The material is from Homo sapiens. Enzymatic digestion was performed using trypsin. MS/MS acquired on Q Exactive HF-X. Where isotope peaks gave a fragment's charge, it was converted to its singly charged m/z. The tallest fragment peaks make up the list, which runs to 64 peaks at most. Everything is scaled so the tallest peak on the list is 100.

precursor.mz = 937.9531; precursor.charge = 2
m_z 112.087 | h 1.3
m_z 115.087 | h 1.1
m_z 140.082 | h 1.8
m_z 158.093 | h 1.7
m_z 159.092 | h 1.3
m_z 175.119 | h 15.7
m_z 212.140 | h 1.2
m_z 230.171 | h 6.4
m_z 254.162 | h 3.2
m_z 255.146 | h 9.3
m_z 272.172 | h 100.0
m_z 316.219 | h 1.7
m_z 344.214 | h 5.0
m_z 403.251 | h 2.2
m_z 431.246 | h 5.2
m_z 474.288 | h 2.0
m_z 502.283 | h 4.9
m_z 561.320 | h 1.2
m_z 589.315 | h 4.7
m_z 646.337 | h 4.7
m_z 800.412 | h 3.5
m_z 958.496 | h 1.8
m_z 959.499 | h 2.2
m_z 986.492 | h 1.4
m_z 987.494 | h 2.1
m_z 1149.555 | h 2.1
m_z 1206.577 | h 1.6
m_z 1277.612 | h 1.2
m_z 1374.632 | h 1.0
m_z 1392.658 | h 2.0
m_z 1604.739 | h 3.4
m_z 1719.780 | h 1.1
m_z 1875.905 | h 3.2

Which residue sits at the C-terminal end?
R, arginine.

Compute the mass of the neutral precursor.
The calculation (m/z − 1.00728) × 2 returns 1873.892 Da.

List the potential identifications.
[TMT6plex]-NSASGPGWYGANPDPR [very strong, 99%]

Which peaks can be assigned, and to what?
y(2) (272.172), y(1) (175.119), y(2)-NH3 (255.146), whole tag (230.171), b(2) (431.246), b(1) (344.214), b(3) (502.283), b(5) (646.337), b(4) (589.315), b(7) (800.412), y(2)-H2O (254.162), a(2) (403.251), b(9) (1149.555), a(3) (474.288), a(8) (958.496), a(1) (316.219), y(1)-NH3 (158.093), b(10) (1206.577), b(8) (986.492), immonium R-NH3 (112.087), immonium W (159.092), a(4) (561.320), b(11) (1277.612), b(12)-NH3 (1374.632)

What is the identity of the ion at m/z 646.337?
m/z 646.337 = b(5); the first 5 residues (NSASG), charge 1+.